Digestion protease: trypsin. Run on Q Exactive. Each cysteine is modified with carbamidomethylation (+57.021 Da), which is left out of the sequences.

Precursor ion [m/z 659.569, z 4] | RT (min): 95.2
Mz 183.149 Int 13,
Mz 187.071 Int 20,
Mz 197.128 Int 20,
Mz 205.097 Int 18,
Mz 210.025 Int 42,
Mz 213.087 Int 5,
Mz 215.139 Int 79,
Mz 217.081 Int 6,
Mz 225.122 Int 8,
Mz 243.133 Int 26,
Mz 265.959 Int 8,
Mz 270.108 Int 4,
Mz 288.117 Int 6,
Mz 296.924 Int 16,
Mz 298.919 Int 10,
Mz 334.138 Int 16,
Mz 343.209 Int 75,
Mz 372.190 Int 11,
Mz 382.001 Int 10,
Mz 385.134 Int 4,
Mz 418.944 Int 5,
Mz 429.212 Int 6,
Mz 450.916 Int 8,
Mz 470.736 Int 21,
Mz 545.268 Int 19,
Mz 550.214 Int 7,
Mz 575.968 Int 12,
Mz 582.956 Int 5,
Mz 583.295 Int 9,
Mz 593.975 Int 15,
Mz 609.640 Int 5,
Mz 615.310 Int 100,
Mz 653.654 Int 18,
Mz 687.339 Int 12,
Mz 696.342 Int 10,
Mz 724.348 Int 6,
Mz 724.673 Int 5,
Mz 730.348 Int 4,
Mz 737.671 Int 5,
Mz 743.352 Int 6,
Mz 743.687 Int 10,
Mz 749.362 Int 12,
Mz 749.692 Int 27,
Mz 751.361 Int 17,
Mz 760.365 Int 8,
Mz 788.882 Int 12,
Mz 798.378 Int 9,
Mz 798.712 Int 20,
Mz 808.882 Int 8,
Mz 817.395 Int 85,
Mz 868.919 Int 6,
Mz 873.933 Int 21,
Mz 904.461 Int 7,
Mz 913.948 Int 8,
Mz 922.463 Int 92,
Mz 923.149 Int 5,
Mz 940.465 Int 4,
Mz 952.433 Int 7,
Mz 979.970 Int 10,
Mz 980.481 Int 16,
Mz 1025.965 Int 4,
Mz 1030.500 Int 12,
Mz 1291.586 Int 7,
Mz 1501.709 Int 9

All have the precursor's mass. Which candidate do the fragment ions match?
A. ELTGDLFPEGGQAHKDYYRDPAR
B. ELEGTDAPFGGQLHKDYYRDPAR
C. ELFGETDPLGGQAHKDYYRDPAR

Candidate C. How many b and y ions match? 10 for A, 5 for B and 20 for C.

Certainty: confident, 99%
Fragment ions:
187.071 GE internal
205.097 FG internal
213.087 DP internal
215.139 a2
217.081 TD internal
225.122 b2-H2O
243.133 b2
270.108 GET-H2O internal
288.117 GET internal
334.138 FGE internal
343.209 y3
372.190 b3-H2O
429.212 b4-H2O
470.736 y7²⁺
545.268 y14³⁺
582.956 y15³⁺
583.295 y9-H2O²⁺
615.310 y16³⁺
653.654 y17³⁺
687.339 y18³⁺
696.342 y11²⁺
730.348 y19³⁺
749.362 y20³⁺
749.692 y20³⁺ M+1
751.361 y12-H2O²⁺
760.365 y12²⁺
788.882 y13²⁺
798.378 y21³⁺
798.712 y21³⁺ M+1
808.882 y14-NH3²⁺
817.395 y14²⁺
873.933 y15²⁺
913.948 y16-NH3²⁺
922.463 y16²⁺
940.465 y7
979.970 y17²⁺
980.481 y17²⁺ M+1
1030.500 y18²⁺
1501.709 y12-H2O